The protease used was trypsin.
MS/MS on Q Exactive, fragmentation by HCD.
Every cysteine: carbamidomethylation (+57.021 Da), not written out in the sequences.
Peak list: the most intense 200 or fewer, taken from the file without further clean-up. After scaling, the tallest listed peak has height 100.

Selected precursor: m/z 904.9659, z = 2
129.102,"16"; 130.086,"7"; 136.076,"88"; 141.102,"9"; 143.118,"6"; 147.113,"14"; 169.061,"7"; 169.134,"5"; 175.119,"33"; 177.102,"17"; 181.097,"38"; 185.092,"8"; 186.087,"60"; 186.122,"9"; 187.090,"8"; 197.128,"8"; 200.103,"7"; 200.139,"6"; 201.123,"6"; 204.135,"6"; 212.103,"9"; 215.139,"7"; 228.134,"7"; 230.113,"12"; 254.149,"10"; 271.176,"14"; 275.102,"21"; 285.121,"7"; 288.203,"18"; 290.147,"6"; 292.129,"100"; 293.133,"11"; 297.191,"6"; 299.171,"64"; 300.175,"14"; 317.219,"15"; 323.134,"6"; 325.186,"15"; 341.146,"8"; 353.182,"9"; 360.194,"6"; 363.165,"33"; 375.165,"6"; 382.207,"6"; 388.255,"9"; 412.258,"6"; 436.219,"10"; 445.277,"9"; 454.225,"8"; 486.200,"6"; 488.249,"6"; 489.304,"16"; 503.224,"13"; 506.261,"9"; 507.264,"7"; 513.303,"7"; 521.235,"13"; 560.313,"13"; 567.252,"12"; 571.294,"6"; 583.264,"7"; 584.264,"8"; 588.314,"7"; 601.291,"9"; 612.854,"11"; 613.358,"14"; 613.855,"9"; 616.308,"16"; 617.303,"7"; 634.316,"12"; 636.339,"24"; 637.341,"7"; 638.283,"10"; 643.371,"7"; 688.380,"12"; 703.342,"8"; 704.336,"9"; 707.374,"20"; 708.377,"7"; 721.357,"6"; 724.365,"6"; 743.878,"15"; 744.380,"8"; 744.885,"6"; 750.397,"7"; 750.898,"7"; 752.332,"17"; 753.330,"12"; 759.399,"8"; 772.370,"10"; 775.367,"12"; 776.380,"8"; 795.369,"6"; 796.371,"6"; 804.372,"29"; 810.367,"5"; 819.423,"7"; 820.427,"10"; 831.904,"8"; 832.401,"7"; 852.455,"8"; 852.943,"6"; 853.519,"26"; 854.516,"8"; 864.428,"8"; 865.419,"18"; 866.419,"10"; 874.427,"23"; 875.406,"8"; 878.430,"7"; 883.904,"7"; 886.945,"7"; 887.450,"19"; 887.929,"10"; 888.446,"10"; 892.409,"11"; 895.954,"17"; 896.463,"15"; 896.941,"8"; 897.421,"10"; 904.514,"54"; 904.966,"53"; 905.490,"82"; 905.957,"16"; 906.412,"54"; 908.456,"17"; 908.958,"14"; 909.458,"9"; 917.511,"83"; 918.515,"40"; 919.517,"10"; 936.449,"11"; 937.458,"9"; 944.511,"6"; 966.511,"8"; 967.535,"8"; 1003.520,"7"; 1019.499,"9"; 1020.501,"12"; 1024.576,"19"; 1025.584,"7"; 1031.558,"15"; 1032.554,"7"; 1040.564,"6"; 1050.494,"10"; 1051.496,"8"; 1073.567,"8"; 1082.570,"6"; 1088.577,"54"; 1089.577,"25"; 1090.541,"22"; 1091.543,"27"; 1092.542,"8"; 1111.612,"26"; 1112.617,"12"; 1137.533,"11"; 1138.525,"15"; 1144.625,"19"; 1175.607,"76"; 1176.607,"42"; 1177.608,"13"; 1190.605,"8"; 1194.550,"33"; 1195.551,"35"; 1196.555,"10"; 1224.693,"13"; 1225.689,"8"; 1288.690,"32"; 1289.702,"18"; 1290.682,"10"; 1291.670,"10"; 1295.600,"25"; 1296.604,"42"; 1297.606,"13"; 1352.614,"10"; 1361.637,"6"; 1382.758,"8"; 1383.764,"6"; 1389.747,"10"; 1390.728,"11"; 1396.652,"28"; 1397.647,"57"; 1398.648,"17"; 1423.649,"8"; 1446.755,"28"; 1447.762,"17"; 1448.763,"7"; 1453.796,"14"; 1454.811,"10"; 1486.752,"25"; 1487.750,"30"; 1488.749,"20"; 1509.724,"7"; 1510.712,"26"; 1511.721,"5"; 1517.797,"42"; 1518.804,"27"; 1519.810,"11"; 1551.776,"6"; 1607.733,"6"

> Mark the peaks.
147.113  y1
317.219  y3
388.255  y4
489.304  y5
636.339  y6
707.374  y7
917.511  y9
1031.558  y10
1088.577  y11
1175.607  y12
588.314  y12(2+)
1288.690  y13
1389.747  y14
1446.755  y15
1517.797  y16
759.399  y16(2+)
292.129  b2
363.165  b3
521.235  b5
634.316  b6
721.357  b7
892.409  b9
129.102  y1-H2O
130.086  y1-NH3
853.519  y9-CH4SO
1024.576  y11-CH4SO
1111.612  y12-CH4SO
1224.693  y13-CH4SO
1382.758  y15-CH4SO
1453.796  y16-CH4SO
750.397  y16-H2O(2+)
275.102  b2-NH3
503.224  b5-H2O
616.308  b6-H2O
703.342  b7-H2O
895.954  parent-H2O(2+)
904.966  parent(2+)
212.103  int(AGT-H2O)
230.113  int(AGT)
325.186  int(NPL)
382.207  int(GNPL)
136.076  imm Y
293.133  b2 iso1
637.341  y6 iso1
708.377  y7 iso1
750.898  y16-H2O(2+) iso1
854.516  y9-CH4SO iso1
896.463  parent-H2O(2+) iso1
918.515  y9 iso1
919.517  y9 iso2
1025.584  y11-CH4SO iso1
1032.554  y10 iso1
1089.577  y11 iso1
1112.617  y12-CH4SO iso1
1176.607  y12 iso1
1177.608  y12 iso2
1225.689  y13-CH4SO iso1
1289.702  y13 iso1
1383.764  y15-CH4SO iso1
1447.762  y15 iso1
1448.763  y15 iso2
1454.811  y16-CH4SO iso1
1518.804  y16 iso1
1519.810  y16 iso2

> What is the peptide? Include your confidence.
1) YQAGTLSGNPLAM[Oxidation]TAGIK | near certain, 99%

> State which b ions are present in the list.
b2, b3, b5, b6, b7 and b9.

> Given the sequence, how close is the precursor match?
Calculation gives m/z 904.9642, hence an error of +1.9 ppm.

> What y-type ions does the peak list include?
y1, y3, y4, y5, y6, y7, y9, y10, y11, y12, y13, y14, y15 and y16.